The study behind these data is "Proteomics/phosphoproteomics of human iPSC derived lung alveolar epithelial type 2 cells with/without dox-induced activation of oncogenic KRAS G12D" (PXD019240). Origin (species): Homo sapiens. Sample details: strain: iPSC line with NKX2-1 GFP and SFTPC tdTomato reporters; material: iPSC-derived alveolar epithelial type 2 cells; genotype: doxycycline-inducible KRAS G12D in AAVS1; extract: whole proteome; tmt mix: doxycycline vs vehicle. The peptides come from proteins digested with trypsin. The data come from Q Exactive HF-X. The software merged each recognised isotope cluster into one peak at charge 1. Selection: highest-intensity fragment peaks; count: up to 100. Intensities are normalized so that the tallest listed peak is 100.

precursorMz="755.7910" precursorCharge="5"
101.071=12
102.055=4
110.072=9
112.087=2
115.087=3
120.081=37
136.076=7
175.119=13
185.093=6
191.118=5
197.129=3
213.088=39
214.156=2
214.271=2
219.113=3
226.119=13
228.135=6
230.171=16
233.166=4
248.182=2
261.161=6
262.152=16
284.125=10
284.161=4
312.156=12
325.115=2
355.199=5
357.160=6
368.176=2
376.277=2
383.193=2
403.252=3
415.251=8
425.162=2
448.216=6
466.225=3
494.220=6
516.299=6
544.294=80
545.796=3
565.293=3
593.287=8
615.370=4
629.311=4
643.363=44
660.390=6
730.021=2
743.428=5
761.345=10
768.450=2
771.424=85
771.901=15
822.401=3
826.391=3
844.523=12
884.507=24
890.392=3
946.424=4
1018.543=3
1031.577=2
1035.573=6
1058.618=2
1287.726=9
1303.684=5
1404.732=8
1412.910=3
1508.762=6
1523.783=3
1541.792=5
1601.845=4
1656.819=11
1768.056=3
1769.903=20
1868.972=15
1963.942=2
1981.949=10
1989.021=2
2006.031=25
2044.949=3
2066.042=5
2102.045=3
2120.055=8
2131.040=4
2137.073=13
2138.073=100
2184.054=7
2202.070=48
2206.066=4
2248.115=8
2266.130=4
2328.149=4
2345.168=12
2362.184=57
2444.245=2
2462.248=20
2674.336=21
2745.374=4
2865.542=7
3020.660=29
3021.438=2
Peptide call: [TMT6plex]-GGAEVQIFAPDVPQMHVIDHTK[TMT6plex]GQPSEGESR
Confidence in the match: secure, 99%
Modifications: a TMT 6/10/11-plex tag on the N-terminus and a TMT 6/10/11-plex tag on K22; Chemical formula: C158[13C]8H262N44[15N]2O52S; Explained intensity: 64%; Backbone bonds with an ion: 20 of 30; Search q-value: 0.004; Measured neutral mass: 3773.919 Da
Explained peaks:
101.071  Imm-Q
102.055  Imm-E
110.072  Imm-H
112.087  Imm-R-NH3
120.081  Imm-F
175.119  y1
185.093  int PS
191.118  int FA-CO
197.129  int VP
213.088  int PD
219.113  int FA
226.119  int PQ
228.135  int VQ
230.171  tag ion
233.166  int IF-CO
261.161  int IF
262.152  y2
284.125  int APD
312.156  int PDV
357.160  int PQM
368.176  int MHV
383.193  int APDV
415.251  b3
448.216  y4
494.220  int PQMH
516.299  a4
544.294  b4
593.287  int PQMHV
615.370  a5
643.363  b5
743.428  a6
761.345  y7
771.424  b6
884.507  b7
946.424  y9
1031.577  b8
1303.684  y10
1404.732  y11
1523.783  y12-H2O
1541.792  y12
1656.819  y13
1769.903  b15
1868.972  y15
1989.021  b17-NH3
2006.031  b17
2120.055  y17-NH3
2137.073  y17
2248.115  y18-NH3
2345.168  y19-NH3
2362.184  y19
2444.245  y20-NH3